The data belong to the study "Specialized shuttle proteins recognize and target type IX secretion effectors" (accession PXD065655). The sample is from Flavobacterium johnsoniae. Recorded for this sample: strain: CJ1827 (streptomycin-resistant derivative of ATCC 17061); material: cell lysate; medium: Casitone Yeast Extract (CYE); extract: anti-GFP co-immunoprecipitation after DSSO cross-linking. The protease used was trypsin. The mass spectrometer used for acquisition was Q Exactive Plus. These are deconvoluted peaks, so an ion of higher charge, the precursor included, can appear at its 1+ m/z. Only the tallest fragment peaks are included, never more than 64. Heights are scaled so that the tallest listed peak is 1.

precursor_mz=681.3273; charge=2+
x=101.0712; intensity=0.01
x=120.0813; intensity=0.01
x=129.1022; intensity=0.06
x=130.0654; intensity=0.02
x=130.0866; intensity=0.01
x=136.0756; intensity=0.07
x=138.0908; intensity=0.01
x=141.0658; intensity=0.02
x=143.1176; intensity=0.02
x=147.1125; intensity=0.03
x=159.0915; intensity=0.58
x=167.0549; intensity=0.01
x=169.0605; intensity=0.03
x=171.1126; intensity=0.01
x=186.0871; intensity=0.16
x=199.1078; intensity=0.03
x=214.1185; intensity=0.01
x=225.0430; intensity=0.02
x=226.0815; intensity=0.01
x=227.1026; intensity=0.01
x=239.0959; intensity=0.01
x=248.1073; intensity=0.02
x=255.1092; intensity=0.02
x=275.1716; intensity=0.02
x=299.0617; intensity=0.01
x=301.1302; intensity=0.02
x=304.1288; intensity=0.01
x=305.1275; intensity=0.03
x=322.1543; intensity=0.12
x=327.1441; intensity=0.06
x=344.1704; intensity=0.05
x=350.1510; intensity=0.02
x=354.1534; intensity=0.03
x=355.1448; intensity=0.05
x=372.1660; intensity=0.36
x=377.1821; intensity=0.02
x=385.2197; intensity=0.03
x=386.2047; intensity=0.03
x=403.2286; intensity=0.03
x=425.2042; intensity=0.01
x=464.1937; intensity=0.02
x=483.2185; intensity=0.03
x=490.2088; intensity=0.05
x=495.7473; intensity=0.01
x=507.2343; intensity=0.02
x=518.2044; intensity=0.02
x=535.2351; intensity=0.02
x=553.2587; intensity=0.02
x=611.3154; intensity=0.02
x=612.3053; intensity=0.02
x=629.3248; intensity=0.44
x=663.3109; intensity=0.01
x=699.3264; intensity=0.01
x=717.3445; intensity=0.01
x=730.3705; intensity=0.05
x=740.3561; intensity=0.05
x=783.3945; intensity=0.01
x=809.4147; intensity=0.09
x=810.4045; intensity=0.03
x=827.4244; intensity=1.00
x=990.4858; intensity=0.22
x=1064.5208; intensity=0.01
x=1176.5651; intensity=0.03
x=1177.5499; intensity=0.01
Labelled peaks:
- 147.1125: y1
- 275.1716: y2
- 403.2286: y3
- 629.3248: y5
- 730.3705: y6
- 827.4244: y7
- 990.4858: y8
- 495.7473: y8(2+)
- 1176.5651: y9
- 186.0871: b2
- 372.1660: b3
- 129.1022: y1-H2O
- 130.0866: y1-NH3
- 385.2197: y3-H2O
- 386.2047: y3-NH3
- 611.3154: y5-H2O
- 809.4147: y7-H2O
- 810.4045: y7-NH3
- 169.0605: b2-NH3
- 354.1534: b3-H2O
- 518.2044: b4-NH3
- 344.1704: a3
- 171.1126: int PT-CO
- 199.1078: int PT
- 227.1026: int PE
- 301.1302: int NW
- 322.1543: int WY-CO
- 350.1510: int WY
- 425.2042: int PTPE
- 464.1937: int NWY
- 483.2185: int PEQQ
- 553.2587: int PTPEQ
- 101.0712: immonium Q
- 136.0756: immonium Y
- 159.0915: immonium W
Leading candidate: ANWYPTPEQQK (0.99)
Modified residues: none
Calculated mass: 1360.6412 Da
Precursor mass error: -0.8 ppm
Backbone bonds with an ion: 8 of 10
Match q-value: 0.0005
Source protein: DUF4861 domain-containing protein (Fjoh_3122, A5FF84)
Precursor neutral mass: 1360.640 Da